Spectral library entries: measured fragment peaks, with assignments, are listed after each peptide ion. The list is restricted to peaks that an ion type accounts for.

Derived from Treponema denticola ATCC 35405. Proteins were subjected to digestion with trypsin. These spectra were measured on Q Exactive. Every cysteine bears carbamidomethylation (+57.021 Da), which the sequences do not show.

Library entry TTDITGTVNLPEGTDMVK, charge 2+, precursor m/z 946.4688
129.102 293 y1-H2O+
130.086 193 y1-NH3+
147.113 217 y1+
185.092 255 b2-H2O+
200.140 109 int NL-CO
201.123 197 int TV
203.103 120 b2+
227.102 119 int PE
228.134 316 int NL
258.145 147 int GTV
300.119 463 b3-H2O+
318.129 544 b3+
500.195 184 int PEGTD
631.237 131 int PEGTDM
650.321 220 y6+
858.401 129 y8-H2O+
876.414 999 y8+
989.491 134 y9+
1103.538 207 y10+
1360.680 109 y13+
1461.731 172 y14+
Assignment confidence: 99%

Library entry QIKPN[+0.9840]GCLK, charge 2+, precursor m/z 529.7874
129.102 999 y1-H2O+
130.086 224 y1-NH3+
147.113 244 y1+
214.155 175 a2+
224.139 106 b2-H2O+
260.196 61 y2+
270.109 44 int PN[+0.9840]G
430.139 117 int PN[+0.9840]GC
477.250 138 y4+
592.277 56 y5+
689.328 360 y6+
817.424 101 y7+
Assignment confidence: 99%